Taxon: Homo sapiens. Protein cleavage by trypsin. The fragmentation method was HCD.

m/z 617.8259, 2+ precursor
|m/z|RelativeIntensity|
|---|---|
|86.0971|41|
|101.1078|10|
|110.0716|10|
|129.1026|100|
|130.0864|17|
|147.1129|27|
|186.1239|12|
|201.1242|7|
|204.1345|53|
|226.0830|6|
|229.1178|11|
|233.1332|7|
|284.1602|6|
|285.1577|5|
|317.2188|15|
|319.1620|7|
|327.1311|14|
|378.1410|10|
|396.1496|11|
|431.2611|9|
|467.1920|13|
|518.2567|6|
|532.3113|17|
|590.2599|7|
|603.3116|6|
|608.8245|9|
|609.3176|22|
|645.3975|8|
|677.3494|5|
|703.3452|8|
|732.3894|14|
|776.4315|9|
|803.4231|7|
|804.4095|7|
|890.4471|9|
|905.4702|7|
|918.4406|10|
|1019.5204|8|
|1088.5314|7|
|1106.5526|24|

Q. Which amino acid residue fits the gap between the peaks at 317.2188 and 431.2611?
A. The match is asparagine (N): gap 114.0423, residue mass 114.0429.

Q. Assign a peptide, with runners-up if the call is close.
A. KSNEMITNLGK
Reliability: confident, 99%
Competing matches: none

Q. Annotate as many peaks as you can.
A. 86.0971 -> imm L/I, 101.1078 -> a1, 129.1026 -> y1-18, 130.0864 -> y1-17, 147.1129 -> y1, 186.1239 -> y2-18, 204.1345 -> y2, 285.1577 -> NLG internal, 317.2188 -> y3, 431.2611 -> y4, 532.3113 -> y5, 590.2599 -> b5, 608.8245 -> precursor-18(2+), 609.3176 -> precursor-17(2+), 645.3975 -> y6, 703.3452 -> b6, 776.4315 -> y7, 890.4471 -> a8, 905.4702 -> y8, 918.4406 -> b8, 1019.5204 -> y9, 1088.5314 -> b10, 1106.5526 -> y10

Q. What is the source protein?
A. tRNA (guanine(27)-N(2))-dimethyltransferase (TRMT1L, Q7Z2T5), residues 611 to 621.

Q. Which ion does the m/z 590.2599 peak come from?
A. The peak at m/z 590.2599 comes from b5, that is, the first 5 residues (KSNEM), charge 1+.